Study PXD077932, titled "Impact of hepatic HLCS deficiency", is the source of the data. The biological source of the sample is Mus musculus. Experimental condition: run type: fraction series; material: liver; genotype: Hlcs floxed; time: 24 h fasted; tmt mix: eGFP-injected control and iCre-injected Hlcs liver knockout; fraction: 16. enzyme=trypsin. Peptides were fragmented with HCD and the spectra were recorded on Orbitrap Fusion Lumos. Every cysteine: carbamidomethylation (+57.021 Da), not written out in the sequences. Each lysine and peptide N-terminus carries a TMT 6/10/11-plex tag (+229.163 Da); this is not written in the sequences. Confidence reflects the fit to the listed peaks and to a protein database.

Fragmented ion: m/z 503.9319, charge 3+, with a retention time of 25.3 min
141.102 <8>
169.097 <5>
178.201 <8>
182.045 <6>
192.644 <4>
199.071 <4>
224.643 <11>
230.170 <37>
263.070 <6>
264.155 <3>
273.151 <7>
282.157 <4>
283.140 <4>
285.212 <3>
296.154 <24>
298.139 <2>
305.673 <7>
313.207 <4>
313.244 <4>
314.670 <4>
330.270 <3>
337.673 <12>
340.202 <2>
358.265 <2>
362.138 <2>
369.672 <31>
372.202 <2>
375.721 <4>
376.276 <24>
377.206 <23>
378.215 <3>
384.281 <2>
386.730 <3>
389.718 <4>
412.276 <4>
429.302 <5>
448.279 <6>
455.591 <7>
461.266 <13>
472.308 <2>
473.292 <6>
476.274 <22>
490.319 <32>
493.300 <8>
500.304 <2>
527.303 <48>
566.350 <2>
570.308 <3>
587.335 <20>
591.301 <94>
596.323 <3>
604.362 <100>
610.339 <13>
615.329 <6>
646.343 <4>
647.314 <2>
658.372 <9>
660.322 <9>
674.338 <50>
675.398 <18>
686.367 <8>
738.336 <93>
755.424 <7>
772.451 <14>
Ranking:
  M[+15.9949]VDM[+15.9949]PANNK [99%]
Backbone bonds with an ion: 8 of 8
Protein match: Methyltransferase-like 26 (Mettl26, Q9DCS2)
Location: 189-197
Neutral mass: 1508.774 Da
Order not fixed by the main ion series: none
Matched peaks: y3+ 604.36, b3+ 591.30, b4+ 738.34, b4-CH4SO+ 674.34, b3-CH4SO+ 527.30, intact tag 230.17, y2+ 490.32, y1+ 376.28, b1+ 377.21, b2+ 476.27, y3-NH3+ 587.34, y4+ 675.40, y5+ 772.45, y4-NH3+ 658.37, internal-PA-CO 141.10, y5-NH3+ 755.42, internal-DM[+15.9949] 263.07, a2+ 448.28, y2-NH3+ 473.29, internal-PA 169.10, b2-CH4SO+ 412.28, internal-PAN 283.14, y5++ 386.73, y5-NH3++ 378.22, y1-H2O+ 358.27, y2-H2O+ 472.31, internal-VDM[+15.9949] 362.14